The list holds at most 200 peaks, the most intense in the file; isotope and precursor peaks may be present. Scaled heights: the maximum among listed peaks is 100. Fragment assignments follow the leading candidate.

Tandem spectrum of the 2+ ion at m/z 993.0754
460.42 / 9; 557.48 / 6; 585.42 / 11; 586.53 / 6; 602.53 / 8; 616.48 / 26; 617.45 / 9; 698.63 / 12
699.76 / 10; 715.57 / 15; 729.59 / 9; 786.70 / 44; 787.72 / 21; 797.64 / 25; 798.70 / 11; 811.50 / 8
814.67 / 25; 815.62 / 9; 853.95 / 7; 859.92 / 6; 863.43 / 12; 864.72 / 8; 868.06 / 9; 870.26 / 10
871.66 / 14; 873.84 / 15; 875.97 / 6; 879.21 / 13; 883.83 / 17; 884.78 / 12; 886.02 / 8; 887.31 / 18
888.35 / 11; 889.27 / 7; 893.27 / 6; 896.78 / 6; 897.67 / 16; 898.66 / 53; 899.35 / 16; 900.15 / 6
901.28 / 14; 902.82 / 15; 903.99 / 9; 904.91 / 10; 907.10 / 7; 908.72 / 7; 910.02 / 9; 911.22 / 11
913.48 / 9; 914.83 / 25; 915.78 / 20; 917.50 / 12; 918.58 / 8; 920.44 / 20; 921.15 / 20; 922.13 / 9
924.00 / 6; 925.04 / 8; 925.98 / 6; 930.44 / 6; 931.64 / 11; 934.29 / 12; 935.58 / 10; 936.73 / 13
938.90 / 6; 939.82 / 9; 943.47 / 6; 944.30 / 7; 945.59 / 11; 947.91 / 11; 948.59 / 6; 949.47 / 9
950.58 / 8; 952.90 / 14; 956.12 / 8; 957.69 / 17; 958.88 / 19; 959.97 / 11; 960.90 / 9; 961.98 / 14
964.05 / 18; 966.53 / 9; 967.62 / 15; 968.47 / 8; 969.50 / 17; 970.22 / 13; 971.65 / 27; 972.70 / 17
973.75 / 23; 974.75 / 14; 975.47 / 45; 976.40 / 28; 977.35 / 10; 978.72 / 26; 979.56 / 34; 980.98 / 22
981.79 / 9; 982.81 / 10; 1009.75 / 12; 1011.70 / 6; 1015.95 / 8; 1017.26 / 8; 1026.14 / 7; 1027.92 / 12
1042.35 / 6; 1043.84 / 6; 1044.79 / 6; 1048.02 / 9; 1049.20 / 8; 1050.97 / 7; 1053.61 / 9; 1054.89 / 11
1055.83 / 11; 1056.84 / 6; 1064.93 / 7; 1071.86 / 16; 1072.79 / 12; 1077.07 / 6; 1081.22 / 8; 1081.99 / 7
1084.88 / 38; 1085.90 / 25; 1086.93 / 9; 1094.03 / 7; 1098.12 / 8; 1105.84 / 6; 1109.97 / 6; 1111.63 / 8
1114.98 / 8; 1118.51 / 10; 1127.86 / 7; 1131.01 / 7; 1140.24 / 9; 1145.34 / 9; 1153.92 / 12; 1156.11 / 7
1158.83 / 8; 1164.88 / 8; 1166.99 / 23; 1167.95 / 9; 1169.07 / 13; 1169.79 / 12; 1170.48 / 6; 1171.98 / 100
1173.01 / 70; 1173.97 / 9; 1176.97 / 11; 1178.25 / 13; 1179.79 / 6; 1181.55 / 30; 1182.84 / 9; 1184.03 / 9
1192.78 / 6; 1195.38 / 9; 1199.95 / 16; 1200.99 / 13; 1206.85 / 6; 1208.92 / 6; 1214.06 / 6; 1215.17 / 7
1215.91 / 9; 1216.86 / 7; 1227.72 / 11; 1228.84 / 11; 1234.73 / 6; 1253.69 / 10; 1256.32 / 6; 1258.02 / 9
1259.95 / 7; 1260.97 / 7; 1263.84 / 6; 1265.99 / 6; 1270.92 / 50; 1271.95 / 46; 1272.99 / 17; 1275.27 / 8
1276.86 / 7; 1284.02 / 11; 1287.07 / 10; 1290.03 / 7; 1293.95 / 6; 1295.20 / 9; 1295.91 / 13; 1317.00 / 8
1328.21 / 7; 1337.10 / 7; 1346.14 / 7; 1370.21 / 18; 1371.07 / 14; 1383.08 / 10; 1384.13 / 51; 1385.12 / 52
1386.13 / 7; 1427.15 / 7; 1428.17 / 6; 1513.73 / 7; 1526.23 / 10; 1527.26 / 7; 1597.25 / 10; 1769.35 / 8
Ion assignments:
460.42	y4
616.48	y6 +GV
729.59	y7 +L
786.70	y8 +G
914.83	y9 +Q
1027.92	y10 +L
1084.88	y11 +G
1171.98	y12 +S
1270.92	y13 +V
1384.13	y14 +L
1597.25	y16 +NV
602.53	b6
715.57	b7 +L
814.67	b8 +V
958.88	b10 +SG
1071.86	b11 +L
1199.95	b12 +Q
1427.15	b15 +GLG
1526.23	b16 +V
896.78	y9-H2O
585.42	b6-NH3
698.63	b7-NH3
797.64	b8-NH3
883.83	b9-H2O
1182.84	b12-NH3
1043.84	a11
617.45	y6 M+1
787.72	y8 M+1
798.70	b8-NH3 M+1
815.62	b8 M+1
959.97	b10 M+1
1072.79	b11 M+1
1085.90	y11 M+1
1173.01	y12 M+1
1200.99	b12 M+1
1271.95	y13 M+1
1385.12	y14 M+1
1428.17	b15 M+1
1527.26	b16 M+1
Proposed peptide: LFGANVLVSGLQGLGVEIAK, 0.99
Molecular formula: C91H153N23O26 | Monoisotopic mass: 1984.1357 Da | Mass error: +0.3 ppm | Share of listed intensity explained: 33% | Observed mass: 1984.136 Da

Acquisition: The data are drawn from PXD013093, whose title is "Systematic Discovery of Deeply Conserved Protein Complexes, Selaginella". The sample is from Selaginella moellendorffii. Recorded for this sample: run type: fraction series; material: green tissue; extract: native protein extract, size exclusion chromatography; fraction: SEC fraction 20. The proteins had been digested by trypsin. Spectra from Orbitrap Fusion Lumos. Fragment tolerance: 0.5 m/z.